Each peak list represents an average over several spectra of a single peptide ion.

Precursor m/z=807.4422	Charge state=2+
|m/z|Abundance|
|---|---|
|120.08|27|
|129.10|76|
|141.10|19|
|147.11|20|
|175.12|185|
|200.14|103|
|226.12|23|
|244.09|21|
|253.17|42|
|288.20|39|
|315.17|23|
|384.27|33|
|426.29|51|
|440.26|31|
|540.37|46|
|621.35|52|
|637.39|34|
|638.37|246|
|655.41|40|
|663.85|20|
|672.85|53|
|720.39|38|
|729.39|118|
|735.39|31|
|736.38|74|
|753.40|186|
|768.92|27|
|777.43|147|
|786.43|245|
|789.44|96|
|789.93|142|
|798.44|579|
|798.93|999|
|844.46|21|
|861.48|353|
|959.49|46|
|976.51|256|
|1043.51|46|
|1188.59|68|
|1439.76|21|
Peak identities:
precursor-NH3++	798.93
precursor-H2O++	798.44
y6	861.48
y7	976.51
b5	638.37
b6	753.40
y1	175.12
b6-NH3	736.38
y9	1188.59
y10++	672.85
b5-NH3	621.35
b3	426.29
y7-NH3	959.49
b2-NH3	253.17
y2	288.20
b11++	720.39
b6-H2O	735.39
b11	1439.76
y6-NH3	844.46
b10++	663.85
Match: IRRPDDWHLHLR (99%)
Elemental formula: C72H112N26O17; Calculated monoisotopic mass: 1612.8699 Da; Explained intensity: 72%; Protein match: Dihydroorotase (pyrC, P05020)

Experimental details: Derived from Escherichia coli. Tandem mass spectra were obtained by HCD.